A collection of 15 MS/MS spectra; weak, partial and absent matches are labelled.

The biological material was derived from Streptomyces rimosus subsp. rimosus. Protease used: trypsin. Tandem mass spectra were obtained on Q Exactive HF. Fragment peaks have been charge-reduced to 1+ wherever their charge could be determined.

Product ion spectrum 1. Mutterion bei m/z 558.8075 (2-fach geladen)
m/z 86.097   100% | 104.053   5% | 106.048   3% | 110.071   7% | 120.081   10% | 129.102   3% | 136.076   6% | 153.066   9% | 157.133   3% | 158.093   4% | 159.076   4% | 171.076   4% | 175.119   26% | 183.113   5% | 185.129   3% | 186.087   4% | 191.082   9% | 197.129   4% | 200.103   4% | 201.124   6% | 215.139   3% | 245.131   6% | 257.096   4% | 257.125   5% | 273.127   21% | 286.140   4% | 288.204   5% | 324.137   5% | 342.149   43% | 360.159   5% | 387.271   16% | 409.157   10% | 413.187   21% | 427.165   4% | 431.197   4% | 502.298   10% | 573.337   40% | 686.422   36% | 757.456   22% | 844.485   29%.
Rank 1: IDAMIGDLLR
How sure: toss-up, 45%
Other contenders: IDMAIGDLLR (toss-up, 45%)
The order of two neighbouring residues is in doubt.
Observed mass: 1115.600 Da
Peak annotations for the leading candidate:
immonium L/I: 86.097
immonium M: 104.053
y(1)-NH3: 158.093
y(1): 175.119
a(2): 201.124
int MI: 245.131
int IGD: 286.140
y(2): 288.204
b(4)-H2O: 413.187
b(4): 431.197
y(5): 573.337
y(6): 686.422

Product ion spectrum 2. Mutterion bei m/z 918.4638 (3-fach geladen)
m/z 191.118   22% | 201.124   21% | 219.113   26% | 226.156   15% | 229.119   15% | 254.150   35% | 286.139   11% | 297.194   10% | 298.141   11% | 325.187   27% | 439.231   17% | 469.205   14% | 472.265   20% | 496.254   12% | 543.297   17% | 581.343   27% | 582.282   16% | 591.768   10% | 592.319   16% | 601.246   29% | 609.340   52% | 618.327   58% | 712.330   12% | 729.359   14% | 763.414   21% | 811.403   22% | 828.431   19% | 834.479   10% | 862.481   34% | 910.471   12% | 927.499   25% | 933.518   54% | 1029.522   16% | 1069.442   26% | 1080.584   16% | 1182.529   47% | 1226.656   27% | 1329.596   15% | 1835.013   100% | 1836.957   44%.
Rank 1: DLGDAEPEAGNLFVVPGVGQGLPGVAFAG
How sure: very likely, 90%
Theoretical neutral mass: 2752.3708 Da
Mass error: -0.4 ppm
Intensity explained: 38%
Backbone bonds with an ion: 8 of 28
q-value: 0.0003
Source protein: L-arabinolactonase (araB1, A0ABY3ZAB3)
Observed mass: 2752.370 Da
Order not fixed by the main ion series: D1-L2, D4-E6, P7-N11, P16-L22, P23-G29
Peak annotations:
a(2): 201.124
b(2): 229.119
int VPG: 254.150
b(3): 286.139
int AEP: 298.141
int GLPG: 325.187
int PGVGQ: 439.231
int PEAGN: 469.205
int PGVGQG: 496.254
int PGVAFA: 543.297
b(6): 601.246
y(7): 618.327
b(11): 1069.442
b(12): 1182.529
y(14): 1226.656
b(13): 1329.596

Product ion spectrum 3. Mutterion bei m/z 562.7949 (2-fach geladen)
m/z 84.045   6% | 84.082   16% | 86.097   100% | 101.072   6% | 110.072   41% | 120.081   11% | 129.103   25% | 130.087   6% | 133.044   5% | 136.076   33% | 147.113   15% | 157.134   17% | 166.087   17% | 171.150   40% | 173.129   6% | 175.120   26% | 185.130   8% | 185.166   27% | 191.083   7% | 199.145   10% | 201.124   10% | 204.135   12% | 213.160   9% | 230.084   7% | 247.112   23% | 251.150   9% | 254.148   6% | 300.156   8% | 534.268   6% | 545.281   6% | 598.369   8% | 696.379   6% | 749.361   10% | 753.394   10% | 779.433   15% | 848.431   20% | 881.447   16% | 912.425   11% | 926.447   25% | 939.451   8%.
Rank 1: VVDDTTFTVK
How sure: toss-up, 60%
Observed mass: 1123.575 Da
Peak annotations:
immonium K-NH3: 84.082
immonium F: 120.081
y(1)-H2O: 129.103
y(1)-NH3: 130.087
y(1): 147.113
a(2): 171.150
b(2): 199.145
y(8): 926.447

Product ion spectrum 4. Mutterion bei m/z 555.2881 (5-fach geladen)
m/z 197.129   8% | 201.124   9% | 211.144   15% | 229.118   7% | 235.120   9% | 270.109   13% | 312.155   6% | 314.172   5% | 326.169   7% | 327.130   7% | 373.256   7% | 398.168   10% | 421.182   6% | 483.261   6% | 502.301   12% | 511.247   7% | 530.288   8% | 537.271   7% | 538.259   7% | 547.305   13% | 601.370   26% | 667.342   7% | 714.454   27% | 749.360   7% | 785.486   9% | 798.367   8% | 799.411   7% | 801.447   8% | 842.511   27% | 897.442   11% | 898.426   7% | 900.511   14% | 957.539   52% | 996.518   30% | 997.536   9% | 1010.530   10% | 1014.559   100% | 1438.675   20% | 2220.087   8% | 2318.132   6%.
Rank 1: AIVTAPPGYLLHTPEESLDTHHFAR
How sure: toss-up, 60%
Observed mass: 2771.404 Da
Peak annotations:
y(4): 530.288
y(5): 667.342
y(8): 996.518
y(12): 1438.675
y(19): 2220.087

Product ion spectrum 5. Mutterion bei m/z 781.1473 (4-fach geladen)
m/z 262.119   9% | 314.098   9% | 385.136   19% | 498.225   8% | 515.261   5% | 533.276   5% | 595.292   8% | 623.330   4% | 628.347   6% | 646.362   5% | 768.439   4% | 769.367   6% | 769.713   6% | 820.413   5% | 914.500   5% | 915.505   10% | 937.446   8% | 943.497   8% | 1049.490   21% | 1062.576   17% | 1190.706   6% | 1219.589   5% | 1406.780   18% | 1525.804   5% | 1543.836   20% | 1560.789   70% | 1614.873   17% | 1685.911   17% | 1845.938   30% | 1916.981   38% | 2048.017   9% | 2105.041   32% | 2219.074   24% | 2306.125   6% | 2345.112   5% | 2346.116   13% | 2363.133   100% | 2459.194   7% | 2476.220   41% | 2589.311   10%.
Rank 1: GGFASLLLGSNGMAC(+57.02)AAHSEGPVVVVPRPDR
How sure: near certain, 99%
Theoretical neutral mass: 3120.5597 Da
Mass error: +0.1 ppm
Intensity explained: 68%
Backbone bonds with an ion: 15 of 30
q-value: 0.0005
Source protein: Universal stress protein (SRIMR7_28480, A0ABY3Z7H1)
Observed mass: 3120.560 Da
Order not fixed by the main ion series: G1-F3, A4-L6, S19-E20, G21-R31
Peak annotations:
b(3): 262.119
b(6)-H2O: 515.261
b(6): 533.276
y(5)-NH3: 623.330
b(7)-H2O: 628.347
b(7): 646.362
y(22)^3: 769.367
y(11): 1190.706
y(13): 1406.780
y(14): 1543.836
y(15): 1614.873
y(16): 1685.911
y(17): 1845.938
y(18): 1916.981
y(19): 2048.017
y(20): 2105.041
y(21): 2219.074
y(22): 2306.125
y(23)-H2O: 2345.112
y(23)-NH3: 2346.116
y(23): 2363.133
y(24)-NH3: 2459.194
y(24): 2476.220
y(25): 2589.311

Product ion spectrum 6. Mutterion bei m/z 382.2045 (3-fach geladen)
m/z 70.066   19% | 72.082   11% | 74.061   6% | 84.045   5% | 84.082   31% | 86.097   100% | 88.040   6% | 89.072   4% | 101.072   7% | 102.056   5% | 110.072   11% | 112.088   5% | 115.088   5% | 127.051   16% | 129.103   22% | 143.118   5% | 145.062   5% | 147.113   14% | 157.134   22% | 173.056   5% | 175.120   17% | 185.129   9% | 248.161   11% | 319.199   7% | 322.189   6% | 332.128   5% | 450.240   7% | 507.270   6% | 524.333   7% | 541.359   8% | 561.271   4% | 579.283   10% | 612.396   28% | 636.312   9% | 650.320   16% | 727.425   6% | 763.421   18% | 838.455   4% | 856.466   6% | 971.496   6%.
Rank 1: none found
Observed mass: 1143.592 Da

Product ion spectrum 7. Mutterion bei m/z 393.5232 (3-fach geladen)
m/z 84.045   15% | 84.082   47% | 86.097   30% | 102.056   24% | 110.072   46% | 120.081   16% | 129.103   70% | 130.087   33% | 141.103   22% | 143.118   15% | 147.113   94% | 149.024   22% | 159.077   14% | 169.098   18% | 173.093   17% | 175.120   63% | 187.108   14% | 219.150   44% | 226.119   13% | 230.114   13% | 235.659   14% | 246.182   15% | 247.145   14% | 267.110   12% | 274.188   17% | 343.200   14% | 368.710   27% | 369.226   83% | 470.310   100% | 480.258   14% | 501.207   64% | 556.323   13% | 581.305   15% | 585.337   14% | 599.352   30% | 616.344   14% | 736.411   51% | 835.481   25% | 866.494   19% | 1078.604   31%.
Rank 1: DRDNPPDPPR
How sure: likely, 80%
Observed mass: 1177.548 Da
Peak annotations:
y(1): 175.120
y(3): 369.226
b(4): 501.207
y(5): 581.305

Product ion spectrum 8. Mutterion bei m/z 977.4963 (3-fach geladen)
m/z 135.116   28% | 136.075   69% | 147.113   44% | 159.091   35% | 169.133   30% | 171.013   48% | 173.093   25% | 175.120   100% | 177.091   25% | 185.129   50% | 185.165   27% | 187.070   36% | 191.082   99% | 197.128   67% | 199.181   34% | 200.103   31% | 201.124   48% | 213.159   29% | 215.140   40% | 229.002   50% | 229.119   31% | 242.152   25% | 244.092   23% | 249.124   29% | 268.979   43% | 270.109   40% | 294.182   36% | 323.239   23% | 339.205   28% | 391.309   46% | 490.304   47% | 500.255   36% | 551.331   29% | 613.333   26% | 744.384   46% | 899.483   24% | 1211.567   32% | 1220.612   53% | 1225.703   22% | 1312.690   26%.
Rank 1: not identified
Observed mass: 2929.467 Da

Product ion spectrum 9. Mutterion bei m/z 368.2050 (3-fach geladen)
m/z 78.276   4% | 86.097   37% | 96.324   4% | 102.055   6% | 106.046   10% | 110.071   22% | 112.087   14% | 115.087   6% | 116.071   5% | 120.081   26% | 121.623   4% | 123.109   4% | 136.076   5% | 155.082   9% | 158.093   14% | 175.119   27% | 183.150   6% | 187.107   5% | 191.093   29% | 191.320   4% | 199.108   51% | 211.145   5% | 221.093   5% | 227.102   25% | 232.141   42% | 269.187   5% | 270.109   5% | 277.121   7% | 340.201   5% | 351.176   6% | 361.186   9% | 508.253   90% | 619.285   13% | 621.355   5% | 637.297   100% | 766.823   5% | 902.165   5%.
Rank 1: not identified
Observed mass: 1101.593 Da

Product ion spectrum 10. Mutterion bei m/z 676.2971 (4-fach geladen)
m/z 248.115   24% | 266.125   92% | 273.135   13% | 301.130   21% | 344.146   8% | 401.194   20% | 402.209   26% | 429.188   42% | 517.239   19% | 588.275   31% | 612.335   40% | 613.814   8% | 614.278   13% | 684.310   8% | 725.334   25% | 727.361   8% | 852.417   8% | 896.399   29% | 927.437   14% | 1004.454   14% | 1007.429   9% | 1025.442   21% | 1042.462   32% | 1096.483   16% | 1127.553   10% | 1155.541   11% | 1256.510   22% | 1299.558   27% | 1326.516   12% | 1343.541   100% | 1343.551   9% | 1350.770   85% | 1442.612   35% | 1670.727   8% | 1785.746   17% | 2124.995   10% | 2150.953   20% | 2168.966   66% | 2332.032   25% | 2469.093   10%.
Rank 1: unassigned
Observed mass: 2701.159 Da

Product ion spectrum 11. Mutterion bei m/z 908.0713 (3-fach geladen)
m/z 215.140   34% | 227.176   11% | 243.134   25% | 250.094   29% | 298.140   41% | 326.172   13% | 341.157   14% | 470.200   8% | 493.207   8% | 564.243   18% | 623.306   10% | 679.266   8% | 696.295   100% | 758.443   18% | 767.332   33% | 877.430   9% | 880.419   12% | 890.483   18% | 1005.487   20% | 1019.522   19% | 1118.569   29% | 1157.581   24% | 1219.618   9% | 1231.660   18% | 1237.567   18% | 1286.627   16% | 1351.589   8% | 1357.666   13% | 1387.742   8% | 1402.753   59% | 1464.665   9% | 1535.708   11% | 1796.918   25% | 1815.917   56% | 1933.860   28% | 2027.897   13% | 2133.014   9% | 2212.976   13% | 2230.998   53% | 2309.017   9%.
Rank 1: unassigned
Observed mass: 2721.192 Da

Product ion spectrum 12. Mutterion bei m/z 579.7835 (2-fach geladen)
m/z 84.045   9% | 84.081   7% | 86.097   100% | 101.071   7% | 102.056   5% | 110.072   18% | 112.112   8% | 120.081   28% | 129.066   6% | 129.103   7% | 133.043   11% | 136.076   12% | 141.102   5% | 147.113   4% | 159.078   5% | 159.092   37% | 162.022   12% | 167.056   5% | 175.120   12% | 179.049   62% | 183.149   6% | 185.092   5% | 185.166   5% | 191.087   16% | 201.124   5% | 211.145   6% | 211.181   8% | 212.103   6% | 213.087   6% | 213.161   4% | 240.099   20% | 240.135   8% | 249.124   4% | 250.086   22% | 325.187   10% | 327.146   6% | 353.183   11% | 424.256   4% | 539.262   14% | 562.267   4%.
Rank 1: no peptide assigned
Observed mass: 1157.552 Da

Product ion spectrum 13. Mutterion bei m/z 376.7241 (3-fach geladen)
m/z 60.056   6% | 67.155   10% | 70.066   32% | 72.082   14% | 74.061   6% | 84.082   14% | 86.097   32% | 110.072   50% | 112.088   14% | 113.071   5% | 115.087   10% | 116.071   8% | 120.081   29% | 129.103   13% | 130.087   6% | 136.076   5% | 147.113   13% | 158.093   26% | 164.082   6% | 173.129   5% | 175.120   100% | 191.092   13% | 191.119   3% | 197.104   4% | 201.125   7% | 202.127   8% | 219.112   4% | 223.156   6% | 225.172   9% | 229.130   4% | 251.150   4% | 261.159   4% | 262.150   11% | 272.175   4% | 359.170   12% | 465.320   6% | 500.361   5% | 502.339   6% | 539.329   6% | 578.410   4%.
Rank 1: unknown
Observed mass: 1127.150 Da

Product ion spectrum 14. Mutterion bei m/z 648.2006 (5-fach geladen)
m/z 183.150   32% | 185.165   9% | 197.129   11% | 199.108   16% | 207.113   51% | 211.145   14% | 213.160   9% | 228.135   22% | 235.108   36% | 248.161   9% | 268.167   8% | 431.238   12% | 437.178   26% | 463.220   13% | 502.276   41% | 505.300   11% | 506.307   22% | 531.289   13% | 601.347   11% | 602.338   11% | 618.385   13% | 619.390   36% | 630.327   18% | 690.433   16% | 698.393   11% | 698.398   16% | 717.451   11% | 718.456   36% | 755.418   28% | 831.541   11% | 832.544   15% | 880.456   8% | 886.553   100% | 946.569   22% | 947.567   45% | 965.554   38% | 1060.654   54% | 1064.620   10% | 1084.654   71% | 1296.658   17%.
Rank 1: not identified
Observed mass: 3235.967 Da

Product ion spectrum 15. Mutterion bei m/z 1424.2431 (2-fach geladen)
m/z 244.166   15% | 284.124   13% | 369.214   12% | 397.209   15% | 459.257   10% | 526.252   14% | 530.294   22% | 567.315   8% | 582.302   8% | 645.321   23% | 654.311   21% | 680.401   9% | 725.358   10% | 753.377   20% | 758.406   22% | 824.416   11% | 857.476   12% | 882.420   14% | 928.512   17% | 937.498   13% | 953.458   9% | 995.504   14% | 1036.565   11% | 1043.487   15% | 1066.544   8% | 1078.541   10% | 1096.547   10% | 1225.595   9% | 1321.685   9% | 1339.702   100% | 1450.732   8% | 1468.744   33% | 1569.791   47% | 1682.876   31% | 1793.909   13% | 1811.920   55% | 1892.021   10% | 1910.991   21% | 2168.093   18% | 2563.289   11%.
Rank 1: AGRNLVGPEAEALDLGAVFRALADEHR
How sure: toss-up, 60%
Observed mass: 2846.472 Da
Peak annotations:
y(9)-H2O: 1096.547
y(14): 1569.791
y(15): 1682.876
y(24): 2563.289